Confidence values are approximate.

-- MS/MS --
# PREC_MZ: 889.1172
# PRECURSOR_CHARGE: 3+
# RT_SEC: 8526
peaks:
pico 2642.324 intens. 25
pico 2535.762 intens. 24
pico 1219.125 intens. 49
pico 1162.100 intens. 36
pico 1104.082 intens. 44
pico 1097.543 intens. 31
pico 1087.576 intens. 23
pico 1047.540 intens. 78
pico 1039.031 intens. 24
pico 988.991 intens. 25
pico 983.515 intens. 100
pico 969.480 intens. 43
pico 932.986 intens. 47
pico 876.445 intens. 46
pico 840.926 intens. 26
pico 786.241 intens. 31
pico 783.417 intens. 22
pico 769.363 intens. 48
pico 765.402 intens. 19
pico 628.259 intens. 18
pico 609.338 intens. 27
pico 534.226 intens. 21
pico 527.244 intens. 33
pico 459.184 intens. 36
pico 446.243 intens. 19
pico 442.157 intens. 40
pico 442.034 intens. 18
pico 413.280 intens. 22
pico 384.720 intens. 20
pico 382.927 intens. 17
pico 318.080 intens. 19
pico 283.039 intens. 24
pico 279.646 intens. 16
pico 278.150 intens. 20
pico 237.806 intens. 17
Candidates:
- TGANDLQTLADRLAQQSIC(cam)ASLYR: 0.90
PTMs: carbamidomethylation on C19; Molecular formula: C111H185N35O39S; Calculated mass: 2664.3290 Da; Mass error: +0.3 ppm; Share of listed intensity explained: 55%; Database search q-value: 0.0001; Protein: 3'(2'),5'-bisphosphate nucleotidase 1 (BPNT1, A0A671XM87); Protein's organism: Sparus aurata; Observed mass: 2664.330 Da; Order taken from the database: T1-D5, R12-Q15, S17-I18, A20-R24
Explained peaks:
y17^2 983.52
y18^2 1047.54
y6 769.36
y16^2 932.99
y15^2 876.45
y19^2 1104.08
y8 969.48
b5-NH3 442.16
b5 459.18
y9 1097.54
y5 609.34
y14^2 840.93
y18-NH3^2 1039.03
y13^2 783.42

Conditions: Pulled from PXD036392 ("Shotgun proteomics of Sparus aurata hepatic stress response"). Species: Sparus aurata. Recorded for this sample: material: liver; trial: net handling; time: 45 days. Proteins were digested with trypsin. The instrument used was Q Exactive.